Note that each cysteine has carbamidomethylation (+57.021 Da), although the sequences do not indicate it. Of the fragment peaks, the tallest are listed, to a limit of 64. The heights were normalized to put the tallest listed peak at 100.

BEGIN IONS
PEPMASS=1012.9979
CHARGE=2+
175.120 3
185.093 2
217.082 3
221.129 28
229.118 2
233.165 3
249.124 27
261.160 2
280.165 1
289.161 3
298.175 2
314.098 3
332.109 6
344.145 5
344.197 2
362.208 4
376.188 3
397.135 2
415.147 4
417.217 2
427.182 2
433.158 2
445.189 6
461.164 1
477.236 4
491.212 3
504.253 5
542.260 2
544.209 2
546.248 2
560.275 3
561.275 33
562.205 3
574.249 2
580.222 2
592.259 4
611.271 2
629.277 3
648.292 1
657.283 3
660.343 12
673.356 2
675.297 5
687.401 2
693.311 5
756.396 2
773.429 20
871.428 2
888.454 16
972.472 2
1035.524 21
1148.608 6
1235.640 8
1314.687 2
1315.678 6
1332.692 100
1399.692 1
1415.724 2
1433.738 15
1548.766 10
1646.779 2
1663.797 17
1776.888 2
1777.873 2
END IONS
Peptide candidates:
* TFIDDTPSLFDLVGSQNR: very high, 99%
Error: -1.9 ppm
Explained intensity: 90%
Bonds covered: 16 of 17
Taxon: Sordaria macrospora
Precursor neutral mass: 2023.981 Da
Explained peaks:
y12	1332.692
y5	561.275
a2	221.129
b2	249.124
y9	1035.524
y7	773.429
y15	1663.797
y8	888.454
y13	1433.738
y6	660.343
y14	1548.766
y11	1235.640
y10	1148.608
y12-17	1315.678
int DDT	332.109
b6	693.311
int IDD	344.145
y4	504.253
b6-18	675.297
b5	592.259
b4	477.236
b3	362.208
int FID	376.188
int PSLFD	560.275
y1	175.120
int FIDD	491.212
y2	289.161
int DDT-18	314.098
int FI-28	233.165
int DT	217.082
y3	417.217
int FI	261.160
y13-18	1415.724
int ID	229.118
y15-17	1646.779
b5-18	574.249
y12-18	1314.687
int PSL	298.175
int PS	185.093
y16	1776.888
y8-17	871.428
b9-18	972.472
int PSLFDL	673.356
y7-17	756.396
b3-18	344.197
int PSL-18	280.165

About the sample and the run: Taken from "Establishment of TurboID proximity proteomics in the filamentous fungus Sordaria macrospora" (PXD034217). The sample was sourced from Sordaria macrospora. Proteins were subjected to digestion with trypsin. The experiment used Q Exactive HF as its mass spectrometer. Where isotope peaks gave a fragment's charge, it was converted to its singly charged m/z.